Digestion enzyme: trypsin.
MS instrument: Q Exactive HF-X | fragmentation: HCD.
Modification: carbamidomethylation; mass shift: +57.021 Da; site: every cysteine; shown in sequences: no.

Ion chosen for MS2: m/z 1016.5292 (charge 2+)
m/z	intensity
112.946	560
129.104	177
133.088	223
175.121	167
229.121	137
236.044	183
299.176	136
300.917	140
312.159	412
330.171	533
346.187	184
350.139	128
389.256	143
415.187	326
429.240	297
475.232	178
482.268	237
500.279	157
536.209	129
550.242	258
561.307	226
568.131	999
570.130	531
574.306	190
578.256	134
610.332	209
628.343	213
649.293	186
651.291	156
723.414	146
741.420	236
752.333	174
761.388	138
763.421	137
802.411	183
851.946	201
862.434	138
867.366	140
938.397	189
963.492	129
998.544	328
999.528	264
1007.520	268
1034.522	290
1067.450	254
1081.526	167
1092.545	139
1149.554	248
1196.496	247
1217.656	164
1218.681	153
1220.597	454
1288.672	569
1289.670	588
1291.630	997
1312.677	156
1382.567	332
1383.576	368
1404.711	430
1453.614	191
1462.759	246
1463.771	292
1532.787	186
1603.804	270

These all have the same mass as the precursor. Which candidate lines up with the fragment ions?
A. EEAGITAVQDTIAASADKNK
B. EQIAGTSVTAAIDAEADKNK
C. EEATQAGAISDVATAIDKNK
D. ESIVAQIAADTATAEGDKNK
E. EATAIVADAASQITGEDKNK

Pick D, ESIVAQIAADTATAEGDKNK. Matched ions (b and y): 3 for A, 1 for B, 2 for C, 16 for D and 1 for E.

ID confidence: very high, 99%
Ion assignments: y3 at 389.256; y5 at 561.307; y7 at 761.388; y8 at 862.434; y10 at 1034.522; y11 at 1149.554; y12 at 1220.597; y13 at 1291.630; y14 at 1404.711; y15 at 1532.787; y16 at 1603.804; y16 2+ at 802.411; y17 2+ at 851.946; b3 at 330.171; b4 at 429.240; b5 at 500.279; b6 at 628.343; b7 at 741.420; y1-H2O at 129.104; b3-H2O at 312.159; b5-H2O at 482.268; b6-H2O at 610.332; b7-H2O at 723.414; parent-H2O 2+ at 1007.520; internal VAQ at 299.176